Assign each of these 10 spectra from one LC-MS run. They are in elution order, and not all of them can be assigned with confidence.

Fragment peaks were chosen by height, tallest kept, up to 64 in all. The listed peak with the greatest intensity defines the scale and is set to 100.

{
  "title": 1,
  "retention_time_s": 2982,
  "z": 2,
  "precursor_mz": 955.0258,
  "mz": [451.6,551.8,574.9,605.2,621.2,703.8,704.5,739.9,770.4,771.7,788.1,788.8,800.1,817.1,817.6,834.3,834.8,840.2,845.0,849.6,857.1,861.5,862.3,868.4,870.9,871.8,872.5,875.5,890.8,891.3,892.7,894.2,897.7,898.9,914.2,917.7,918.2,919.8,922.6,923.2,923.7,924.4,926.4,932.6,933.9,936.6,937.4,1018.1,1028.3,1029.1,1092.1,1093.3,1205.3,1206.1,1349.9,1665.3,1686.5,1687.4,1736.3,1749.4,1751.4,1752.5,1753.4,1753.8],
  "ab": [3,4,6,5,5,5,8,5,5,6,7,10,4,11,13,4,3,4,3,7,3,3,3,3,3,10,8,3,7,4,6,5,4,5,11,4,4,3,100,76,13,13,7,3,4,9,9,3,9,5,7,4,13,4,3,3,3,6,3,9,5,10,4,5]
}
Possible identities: {"[TMTpro]-GNVEIHTNAM[Oxidation]AK[TMTpro]": "90%"}
Modifications: a TMTpro tag on the N-terminus, oxidation on M10 and a TMTpro tag on K12
Elemental formula: C69[13C]14H139N19[15N]4O25S
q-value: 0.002
Peaks accounted for:
574.9 → b3+
800.1 → b5-NH3+
817.1 → b5+
1092.1 → y7+
1093.3 → y7+ isotope
1205.3 → y8+
1206.1 → y8+ isotope

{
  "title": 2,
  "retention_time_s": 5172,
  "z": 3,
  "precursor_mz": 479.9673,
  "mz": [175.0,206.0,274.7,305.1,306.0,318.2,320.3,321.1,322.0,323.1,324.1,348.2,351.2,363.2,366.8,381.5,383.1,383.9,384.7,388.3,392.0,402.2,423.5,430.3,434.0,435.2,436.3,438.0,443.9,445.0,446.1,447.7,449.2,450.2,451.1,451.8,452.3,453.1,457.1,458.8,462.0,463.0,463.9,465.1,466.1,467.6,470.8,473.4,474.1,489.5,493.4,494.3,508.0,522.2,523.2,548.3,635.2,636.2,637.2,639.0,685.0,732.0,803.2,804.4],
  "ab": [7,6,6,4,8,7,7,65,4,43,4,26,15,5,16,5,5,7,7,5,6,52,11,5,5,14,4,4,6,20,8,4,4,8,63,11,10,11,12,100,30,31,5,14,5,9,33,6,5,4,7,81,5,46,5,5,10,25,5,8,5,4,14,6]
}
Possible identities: {"[TMTpro]-EVQAALAK[TMTpro]": "85%"}
Modifications: a TMTpro tag on the N-terminus and a TMTpro tag on K8
Elemental formula: C52[13C]14H114N12[15N]4O18
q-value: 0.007
Peaks accounted for:
366.8 → b4++
402.2 → b5++
434.0 → b1+
451.1 → y1+
453.1 → y6++
458.8 → b6++
494.3 → b7++
522.2 → y2+
523.2 → y2+ isotope
635.2 → y3+
803.2 → b5+
804.4 → b5+ isotope

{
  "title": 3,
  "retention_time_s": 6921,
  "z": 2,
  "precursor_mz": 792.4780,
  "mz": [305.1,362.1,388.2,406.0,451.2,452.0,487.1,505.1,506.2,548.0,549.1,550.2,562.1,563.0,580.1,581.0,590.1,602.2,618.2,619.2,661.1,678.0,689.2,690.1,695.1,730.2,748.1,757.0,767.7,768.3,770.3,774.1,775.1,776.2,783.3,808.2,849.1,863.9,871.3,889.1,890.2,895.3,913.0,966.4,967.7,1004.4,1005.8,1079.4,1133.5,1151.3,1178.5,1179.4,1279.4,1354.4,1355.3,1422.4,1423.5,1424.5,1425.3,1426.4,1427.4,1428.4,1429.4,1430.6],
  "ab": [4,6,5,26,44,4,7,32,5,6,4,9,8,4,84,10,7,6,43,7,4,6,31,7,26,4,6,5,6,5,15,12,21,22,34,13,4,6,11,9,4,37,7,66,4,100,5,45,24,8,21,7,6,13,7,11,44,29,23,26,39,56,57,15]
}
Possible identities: {"[TMTpro]-TVIASLDEK[TMTpro]": "99%"}
Modifications: a TMTpro tag on the N-terminus and a TMTpro tag on K9
Elemental formula: C58[13C]14H124N12[15N]4O22
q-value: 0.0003
Peaks accounted for:
406.0 → b1+
451.2 → y1+
452.0 → y1+ isotope
487.1 → b2-H2O+
505.1 → b2+
506.2 → b2+ isotope
562.1 → y2-H2O+
580.1 → y2+
581.0 → y2+ isotope
618.2 → b3+
619.2 → b3+ isotope
689.2 → b4+
690.1 → b4+ isotope
695.1 → y3+
776.2 → b5+
783.3 → parent-H2O++
808.2 → y4+
871.3 → b6-H2O+
895.3 → y5+
966.4 → y6+
1004.4 → b7+
1079.4 → y7+
1133.5 → b8+
1178.5 → y8+
1179.4 → y8+ isotope

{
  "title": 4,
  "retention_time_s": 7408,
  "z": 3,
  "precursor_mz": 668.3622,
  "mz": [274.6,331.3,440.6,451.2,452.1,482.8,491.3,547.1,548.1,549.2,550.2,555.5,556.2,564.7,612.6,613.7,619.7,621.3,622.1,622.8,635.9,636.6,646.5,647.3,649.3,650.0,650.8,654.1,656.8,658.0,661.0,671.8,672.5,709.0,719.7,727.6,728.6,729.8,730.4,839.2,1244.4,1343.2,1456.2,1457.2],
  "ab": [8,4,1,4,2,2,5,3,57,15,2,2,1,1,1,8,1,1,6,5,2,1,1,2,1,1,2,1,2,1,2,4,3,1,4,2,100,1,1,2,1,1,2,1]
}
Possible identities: {"[TMTpro]-M[Oxidation]QENGTFDVLPK[TMTpro]": "90%"}
Modifications: a TMTpro tag on the N-terminus, oxidation on M1 and a TMTpro tag on K12
Elemental formula: C76[13C]14H145N17[15N]4O27S
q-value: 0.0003
Peaks accounted for:
274.6 → y2++
331.3 → y3++
451.2 → y1+
491.3 → b6++
548.1 → y2+
549.2 → y2+ isotope
555.5 → b7-H2O++
622.1 → b8++
671.8 → b9++
728.6 → b10++

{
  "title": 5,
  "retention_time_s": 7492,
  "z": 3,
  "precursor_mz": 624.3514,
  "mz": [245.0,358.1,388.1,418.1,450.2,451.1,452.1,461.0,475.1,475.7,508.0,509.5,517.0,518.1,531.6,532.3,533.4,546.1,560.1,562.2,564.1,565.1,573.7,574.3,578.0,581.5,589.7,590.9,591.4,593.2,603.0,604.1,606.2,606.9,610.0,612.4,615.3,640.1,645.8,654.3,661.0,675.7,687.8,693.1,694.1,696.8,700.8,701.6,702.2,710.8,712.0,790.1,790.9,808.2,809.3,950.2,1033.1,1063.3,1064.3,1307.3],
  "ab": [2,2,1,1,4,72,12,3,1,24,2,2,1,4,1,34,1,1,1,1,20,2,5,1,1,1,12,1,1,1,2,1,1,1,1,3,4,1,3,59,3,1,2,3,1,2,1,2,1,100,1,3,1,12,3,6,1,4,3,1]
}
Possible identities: {"[TMTpro]-IAM[Oxidation]ENAIDELK[TMTpro]": "99%"}
Modifications: a TMTpro tag on the N-terminus, oxidation on M3 and a TMTpro tag on K11
Elemental formula: C69[13C]14H141N15[15N]4O26S
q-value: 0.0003
Peaks accounted for:
245.0 → b2++
451.1 → y1+
452.1 → y1+ isotope
475.7 → b6++
532.3 → b7++
564.1 → y2+
565.1 → y2+ isotope
589.7 → b8++
654.3 → b9++
693.1 → y3+
694.1 → y3+ isotope
710.8 → b10++
808.2 → y4+
809.3 → y4+ isotope
950.2 → b6+
1063.3 → b7+
1064.3 → b7+ isotope

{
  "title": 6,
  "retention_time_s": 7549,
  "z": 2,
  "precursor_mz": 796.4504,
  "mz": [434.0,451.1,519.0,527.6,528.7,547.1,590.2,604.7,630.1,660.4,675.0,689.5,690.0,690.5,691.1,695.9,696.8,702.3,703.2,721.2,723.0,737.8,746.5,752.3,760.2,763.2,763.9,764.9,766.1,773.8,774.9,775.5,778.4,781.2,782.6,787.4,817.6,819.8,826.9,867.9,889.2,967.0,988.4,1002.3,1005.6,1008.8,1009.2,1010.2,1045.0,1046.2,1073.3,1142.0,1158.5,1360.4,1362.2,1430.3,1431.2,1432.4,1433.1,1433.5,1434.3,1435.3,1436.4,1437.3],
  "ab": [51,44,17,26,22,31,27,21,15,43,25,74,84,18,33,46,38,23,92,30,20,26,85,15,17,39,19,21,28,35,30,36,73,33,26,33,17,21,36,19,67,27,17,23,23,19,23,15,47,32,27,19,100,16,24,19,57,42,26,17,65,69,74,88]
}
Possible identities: {"[TMTpro]-EIGVGEIASISGR": "99%"}
Modifications: a TMTpro tag on the N-terminus
Elemental formula: C62[13C]7H119N17[15N]2O23
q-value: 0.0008
Peaks accounted for:
434.0 → b1+
519.0 → y5+
547.1 → b2+
590.2 → y6+
703.2 → y7+ or b4+
760.2 → b5+
787.4 → parent-H2O++
889.2 → y9+
988.4 → y10+
1002.3 → b7+
1073.3 → b8+
1158.5 → y12+
1360.4 → b11+

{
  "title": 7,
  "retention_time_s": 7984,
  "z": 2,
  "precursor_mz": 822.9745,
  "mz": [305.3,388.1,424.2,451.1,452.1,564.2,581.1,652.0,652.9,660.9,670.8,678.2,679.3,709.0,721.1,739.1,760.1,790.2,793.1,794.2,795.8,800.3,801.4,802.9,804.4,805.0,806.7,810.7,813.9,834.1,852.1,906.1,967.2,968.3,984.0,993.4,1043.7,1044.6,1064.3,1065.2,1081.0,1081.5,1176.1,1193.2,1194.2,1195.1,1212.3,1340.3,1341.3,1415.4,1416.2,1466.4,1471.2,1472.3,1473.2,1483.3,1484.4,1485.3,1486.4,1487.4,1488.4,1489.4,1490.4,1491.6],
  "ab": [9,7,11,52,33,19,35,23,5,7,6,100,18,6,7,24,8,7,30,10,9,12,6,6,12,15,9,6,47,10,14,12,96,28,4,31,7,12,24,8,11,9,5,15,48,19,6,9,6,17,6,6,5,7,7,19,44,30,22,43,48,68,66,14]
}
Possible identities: {"[TMTpro]-FEASIDNLK[TMTpro]": "99%"}
Modifications: a TMTpro tag on the N-terminus and a TMTpro tag on K9
Elemental formula: C62[13C]14H123N13[15N]4O22
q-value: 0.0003
Peaks accounted for:
388.1 → y4-H2O++
424.2 → a1+
451.1 → y1+
564.2 → y2+
581.1 → b2+
652.0 → b3+
652.9 → b3+ isotope
678.2 → y3+
679.3 → y3+ isotope
721.1 → b4-H2O+
739.1 → b4+
793.1 → y4+
794.2 → y4+ isotope
813.9 → parent-H2O++
834.1 → b5-H2O+
852.1 → b5+
906.1 → y5+
967.2 → b6+
968.3 → b6+ isotope
993.4 → y6+
1064.3 → y7+ or b7-NH3+
1081.5 → b7+
1193.2 → y8+
1194.2 → b8+
1195.1 → b8+ isotope

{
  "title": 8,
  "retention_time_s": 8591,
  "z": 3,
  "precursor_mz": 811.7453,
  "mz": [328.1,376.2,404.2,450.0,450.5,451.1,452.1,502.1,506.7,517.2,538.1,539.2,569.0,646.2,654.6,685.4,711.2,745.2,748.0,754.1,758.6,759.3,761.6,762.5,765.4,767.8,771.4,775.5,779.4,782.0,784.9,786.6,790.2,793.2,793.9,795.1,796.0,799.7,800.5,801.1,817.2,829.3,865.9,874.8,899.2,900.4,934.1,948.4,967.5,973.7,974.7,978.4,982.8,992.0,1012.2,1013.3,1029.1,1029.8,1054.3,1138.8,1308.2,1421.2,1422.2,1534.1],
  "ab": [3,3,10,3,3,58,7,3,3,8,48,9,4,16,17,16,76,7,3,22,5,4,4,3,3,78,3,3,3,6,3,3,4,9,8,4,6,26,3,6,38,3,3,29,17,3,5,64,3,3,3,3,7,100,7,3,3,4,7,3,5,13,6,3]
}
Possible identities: {"[TMTpro]-TGEGDGDDEQIIVDFSK[TMTpro]": "90%"}
Modifications: a TMTpro tag on the N-terminus and a TMTpro tag on K17
Elemental formula: C92[13C]14H167N21[15N]4O39
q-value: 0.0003
Peaks accounted for:
450.0 → y5++
451.1 → y1+
452.1 → y1+ isotope
506.7 → y6++
517.2 → b8-H2O++
538.1 → y2+
539.2 → y2+ isotope
646.2 → b10-H2O++ or b10-NH3++
654.6 → b10++
685.4 → y3+
711.2 → b11++
767.8 → b12++
793.2 → a6+
817.2 → b13++
874.8 → b14++
899.2 → y5+
948.4 → b15++
982.8 → b16-H2O++
992.0 → b16++
1308.2 → b10+
1421.2 → b11+
1422.2 → b11+ isotope

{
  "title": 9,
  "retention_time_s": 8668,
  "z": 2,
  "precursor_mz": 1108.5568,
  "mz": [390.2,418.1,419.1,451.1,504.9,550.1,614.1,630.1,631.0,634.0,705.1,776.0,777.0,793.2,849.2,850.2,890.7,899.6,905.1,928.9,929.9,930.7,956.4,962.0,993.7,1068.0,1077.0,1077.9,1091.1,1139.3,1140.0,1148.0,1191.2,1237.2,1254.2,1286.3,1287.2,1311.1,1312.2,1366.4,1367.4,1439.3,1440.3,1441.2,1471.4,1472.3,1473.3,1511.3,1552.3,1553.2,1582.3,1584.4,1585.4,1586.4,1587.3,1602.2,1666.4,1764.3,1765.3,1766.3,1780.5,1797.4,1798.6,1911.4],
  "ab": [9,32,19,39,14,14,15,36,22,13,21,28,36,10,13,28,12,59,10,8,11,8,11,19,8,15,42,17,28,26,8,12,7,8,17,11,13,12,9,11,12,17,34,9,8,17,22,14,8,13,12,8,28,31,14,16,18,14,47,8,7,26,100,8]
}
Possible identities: {"[TMTpro]-AEEAAWDAYQYYK[TMTpro]": "99%"}
Modifications: a TMTpro tag on the N-terminus and a TMTpro tag on K13
Elemental formula: C91[13C]14H148N18[15N]4O30
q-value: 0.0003
Peaks accounted for:
451.1 → y1+
504.9 → b2+
614.1 → y2+
634.0 → b3+
705.1 → b4+
776.0 → b5+
777.0 → y3+
905.1 → y4+
1139.3 → y6+
1237.2 → y7-NH3+
1254.2 → y7+
1311.1 → b9+
1312.2 → b9+ isotope
1439.3 → b10+
1440.3 → y8+
1441.2 → y8+ isotope
1511.3 → y9+
1582.3 → y10+
1584.4 → b11-H2O+
1585.4 → b11-NH3+
1586.4 → b11-NH3+ isotope
1765.3 → b12+
1766.3 → b12+ isotope

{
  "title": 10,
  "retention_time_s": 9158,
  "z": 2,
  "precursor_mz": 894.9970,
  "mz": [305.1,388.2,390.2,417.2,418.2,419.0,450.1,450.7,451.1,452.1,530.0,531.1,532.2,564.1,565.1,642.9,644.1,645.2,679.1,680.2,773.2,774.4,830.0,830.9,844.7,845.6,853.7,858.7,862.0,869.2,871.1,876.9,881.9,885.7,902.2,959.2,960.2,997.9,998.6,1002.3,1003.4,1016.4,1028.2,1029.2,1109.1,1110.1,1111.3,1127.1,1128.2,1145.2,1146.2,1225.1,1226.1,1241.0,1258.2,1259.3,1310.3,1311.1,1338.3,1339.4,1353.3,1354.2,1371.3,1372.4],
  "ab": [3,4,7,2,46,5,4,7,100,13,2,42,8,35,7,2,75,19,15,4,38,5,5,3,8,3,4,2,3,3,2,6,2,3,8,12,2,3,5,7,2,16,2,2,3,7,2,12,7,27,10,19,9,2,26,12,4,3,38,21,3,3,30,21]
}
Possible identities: no reliable match

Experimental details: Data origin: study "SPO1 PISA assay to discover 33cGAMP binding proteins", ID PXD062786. Organism: Bacillus phage SPO1. Infected lysate plus ligand (200 µM) heated 48–58 °C; soluble fraction reduced, alkylated, precipitated, trypsin/LysC digested, TMTpro 16-plex labelled, pooled, high-pH fractionated (6); Orbitrap Eclipse with FAIMS, 180-min nanoLC, SPS-MS3 quantification. Experimental condition: material: phage-infected cell lysate; extract: soluble protein after heat treatment (PISA); multiplexed conditions: buffer control, 3′3′-cGAMP 200 µM, 3′3′-cGG 200 µM; heat gradient 48–58 °C. Protease used: trypsin. For these measurements the instrument was Orbitrap Eclipse and fragmentation was done by CID. Fragments were measured at unit resolution, so match them within 0.5 m/z.